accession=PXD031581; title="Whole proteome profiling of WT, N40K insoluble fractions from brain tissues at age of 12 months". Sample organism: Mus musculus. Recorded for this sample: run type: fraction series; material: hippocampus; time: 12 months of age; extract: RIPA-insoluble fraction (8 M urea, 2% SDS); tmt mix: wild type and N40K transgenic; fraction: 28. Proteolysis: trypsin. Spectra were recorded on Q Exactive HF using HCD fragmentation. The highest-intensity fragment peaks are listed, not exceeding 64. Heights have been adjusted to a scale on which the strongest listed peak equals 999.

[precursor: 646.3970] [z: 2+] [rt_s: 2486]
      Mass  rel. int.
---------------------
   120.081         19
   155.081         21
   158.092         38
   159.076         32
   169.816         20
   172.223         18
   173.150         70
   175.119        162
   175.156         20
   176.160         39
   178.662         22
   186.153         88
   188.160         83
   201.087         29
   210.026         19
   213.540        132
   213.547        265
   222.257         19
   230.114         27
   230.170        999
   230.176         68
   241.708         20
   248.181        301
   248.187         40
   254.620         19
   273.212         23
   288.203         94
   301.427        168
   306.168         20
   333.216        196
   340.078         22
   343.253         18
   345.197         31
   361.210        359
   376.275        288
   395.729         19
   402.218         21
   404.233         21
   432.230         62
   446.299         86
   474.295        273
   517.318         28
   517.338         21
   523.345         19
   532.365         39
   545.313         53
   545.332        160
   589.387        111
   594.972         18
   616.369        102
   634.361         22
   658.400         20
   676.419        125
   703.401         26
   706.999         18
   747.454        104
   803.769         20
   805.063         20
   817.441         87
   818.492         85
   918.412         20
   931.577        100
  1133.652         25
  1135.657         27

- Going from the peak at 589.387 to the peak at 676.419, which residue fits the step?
  The peaks are 87.032 apart, matching serine (S) with residue mass 87.032.

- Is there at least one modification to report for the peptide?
  Yes. Reportable: a TMT 6/10/11-plex tag on the N-terminus and a TMT 6/10/11-plex tag on K9.

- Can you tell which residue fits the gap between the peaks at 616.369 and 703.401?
  The gap comes to 87.032. The residue that fits is serine (S), residue mass 87.032.

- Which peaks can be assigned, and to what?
  376.275 [y1+ +K(+229.16)]; 532.365 [y3+ +GV]; 589.387 [y4+ +G]; 676.419 [y5+ +S]; 747.454 [y6+ +A]; 818.492 [y7+ +A]; 931.577 [y8+ +L]; 361.210 [b1+ +(+229.16)-M]; 474.295 [b2+ +L]; 545.332 [b3+ +A]; 616.369 [b4+ +A]; 703.401 [b5+ +S]; 817.441 [b7+ +GG]; 333.216 [a1+]; 446.299 [a2+]; 517.338 [a3+]; 230.114 [internal-AAS]; 230.170 [cleaved tag]

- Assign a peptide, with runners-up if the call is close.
  (+229.16)-MLAASGGVK(+229.16)
How sure: very strong, 99%

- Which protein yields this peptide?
  Serine/threonine-protein kinase TBK1 (Tbk1, Q9WUN2), residues 662 to 670.